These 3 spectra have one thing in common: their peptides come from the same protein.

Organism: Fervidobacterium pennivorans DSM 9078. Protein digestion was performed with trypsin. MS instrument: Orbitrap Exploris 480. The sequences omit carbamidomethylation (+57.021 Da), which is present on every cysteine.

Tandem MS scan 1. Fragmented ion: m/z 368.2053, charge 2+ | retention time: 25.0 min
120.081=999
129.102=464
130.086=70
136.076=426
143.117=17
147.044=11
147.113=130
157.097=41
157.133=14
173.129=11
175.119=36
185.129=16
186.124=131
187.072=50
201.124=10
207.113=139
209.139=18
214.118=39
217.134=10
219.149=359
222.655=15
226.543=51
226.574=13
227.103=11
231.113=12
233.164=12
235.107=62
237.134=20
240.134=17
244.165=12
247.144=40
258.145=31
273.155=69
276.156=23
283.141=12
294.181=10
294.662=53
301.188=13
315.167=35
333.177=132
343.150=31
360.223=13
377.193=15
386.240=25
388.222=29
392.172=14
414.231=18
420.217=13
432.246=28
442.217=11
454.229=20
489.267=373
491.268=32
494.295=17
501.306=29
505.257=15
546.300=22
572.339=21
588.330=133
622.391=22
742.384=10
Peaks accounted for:
  120.081 imm F
  129.102 y1-18
  130.086 y1-17
  147.113 y1
  157.097 int. VG
  187.072 int. GE
  214.118 int. GVG
  219.149 a2
  247.144 b2
  258.145 y2-18
  276.156 y2
  315.167 y3-18
  333.177 y3
  414.231 y4-18
  432.246 y4
  489.267 y5
  588.330 y6
Match: FVGVGEK
P(correct): 99%
Alternative assignments: none close

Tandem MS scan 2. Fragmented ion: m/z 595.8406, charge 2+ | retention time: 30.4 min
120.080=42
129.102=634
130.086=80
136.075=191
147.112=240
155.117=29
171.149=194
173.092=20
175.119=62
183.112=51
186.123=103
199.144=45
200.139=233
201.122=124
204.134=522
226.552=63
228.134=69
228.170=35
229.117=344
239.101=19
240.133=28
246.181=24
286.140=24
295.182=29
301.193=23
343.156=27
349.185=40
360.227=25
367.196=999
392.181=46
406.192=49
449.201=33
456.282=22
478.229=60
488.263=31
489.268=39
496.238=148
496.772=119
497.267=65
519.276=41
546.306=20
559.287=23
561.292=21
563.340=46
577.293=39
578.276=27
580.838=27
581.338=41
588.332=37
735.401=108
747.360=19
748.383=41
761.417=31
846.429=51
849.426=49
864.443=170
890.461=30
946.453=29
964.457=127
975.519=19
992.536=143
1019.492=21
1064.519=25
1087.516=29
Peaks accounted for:
  120.080 imm F
  129.102 y1-18
  130.086 y1-17
  147.112 y1
  171.149 a2
  199.144 b2
  228.170 y2-18
  246.181 y2
  360.227 y3
  456.282 b4
  488.263 y8-17^2
  489.268 y4
  496.772 y8^2
  546.306 y9^2
  588.332 y5
  735.401 y6
  846.429 y7-18
  864.443 y7
  975.519 y8-17
  992.536 y8
Match: VVKEFVENVK
P(correct): 99%
Alternative assignments: none close
Likely also present: NLDTTQLSDGK, charge 2, m/z 596.29; its peaks: y2 204.134, b2 228.134, y4 406.192, y5 519.276, y7 748.383, y8 849.426, y9 964.457

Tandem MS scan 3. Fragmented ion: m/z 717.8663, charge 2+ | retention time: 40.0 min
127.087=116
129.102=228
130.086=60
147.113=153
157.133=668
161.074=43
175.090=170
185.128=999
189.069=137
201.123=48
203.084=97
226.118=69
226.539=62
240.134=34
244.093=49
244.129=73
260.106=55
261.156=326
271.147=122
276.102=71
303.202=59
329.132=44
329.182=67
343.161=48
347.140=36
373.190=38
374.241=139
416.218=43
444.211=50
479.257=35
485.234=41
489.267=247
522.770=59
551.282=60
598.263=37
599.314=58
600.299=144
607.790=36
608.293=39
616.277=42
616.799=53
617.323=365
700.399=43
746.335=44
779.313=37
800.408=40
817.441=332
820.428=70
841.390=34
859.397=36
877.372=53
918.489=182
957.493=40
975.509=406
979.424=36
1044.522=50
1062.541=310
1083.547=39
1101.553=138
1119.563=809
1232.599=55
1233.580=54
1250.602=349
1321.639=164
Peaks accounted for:
  129.102 y1-18
  130.086 y1-17
  147.113 y1
  157.133 a2
  161.074 int. MG-28
  175.090 int. AM-28
  185.128 b2
  189.069 int. MG
  201.123 int. TV
  203.084 int. AM
  244.093 int. QD
  244.129 y2-17
  260.106 int. AMG
  261.156 y2
  276.102 int. MGS
  329.182 int. TVQ
  343.161 int. VQD
  347.140 int. AMGS
  373.190 b4
  374.241 y3
  444.211 int. TVQD
  479.257 y9-18^2
  489.267 y4
  522.770 y10-18^2
  551.282 y11-18^2
  599.314 y5-18
  600.299 y5-17
  616.799 y12-18^2
  617.323 y5
  817.441 y7
  918.489 y8
  957.493 y9-18
  975.509 y9
  1044.522 y10-18
  1062.541 y10
  1101.553 y11-18
  1119.563 y11
  1232.599 y12-18
  1233.580 y12-17
  1250.602 y12
  1321.639 y13
Match: IAMGSGTTVQDINK
P(correct): 99%
Alternative assignments: none close

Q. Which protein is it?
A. Signal recognition particle protein (ffh, H9UBY9).

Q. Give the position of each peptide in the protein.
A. VVKEFVENVK (47-56), FVGVGEK (268-274), IAMGSGTTVQDINK (392-405).

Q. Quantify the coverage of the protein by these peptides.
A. 31 of its 434 residues (7%).